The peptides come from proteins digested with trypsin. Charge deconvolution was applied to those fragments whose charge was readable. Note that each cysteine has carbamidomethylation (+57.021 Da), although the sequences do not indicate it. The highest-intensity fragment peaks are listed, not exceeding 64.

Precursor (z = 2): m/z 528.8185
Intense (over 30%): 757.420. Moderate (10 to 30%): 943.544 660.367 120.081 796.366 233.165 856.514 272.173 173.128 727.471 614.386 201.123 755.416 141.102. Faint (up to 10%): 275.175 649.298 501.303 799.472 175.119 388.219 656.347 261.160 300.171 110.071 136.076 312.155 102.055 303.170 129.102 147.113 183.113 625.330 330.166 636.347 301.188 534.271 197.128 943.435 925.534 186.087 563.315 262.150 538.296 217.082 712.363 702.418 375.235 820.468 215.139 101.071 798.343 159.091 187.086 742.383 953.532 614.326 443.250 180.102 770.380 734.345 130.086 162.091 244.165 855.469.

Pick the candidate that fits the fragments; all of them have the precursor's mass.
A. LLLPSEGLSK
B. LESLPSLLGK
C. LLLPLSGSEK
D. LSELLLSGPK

The peptide is LSELLLSGPK (D). Matched b and y ions stand at 2 for A, 6 for B, 2 for C and 12 for D.

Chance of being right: 99%
Labelled peaks:
y1: 147.113
y2: 244.165
y3: 301.188
y4: 388.219
y5: 501.303
y6: 614.386
y7: 727.471
y8: 856.514
y9: 943.544
b2: 201.123
b3: 330.166
b4: 443.250
y1-H2O: 129.102
y1-NH3: 130.086
y9-H2O: 925.534
b2-H2O: 183.113
b3-H2O: 312.155
a2: 173.128
Imm-E: 102.055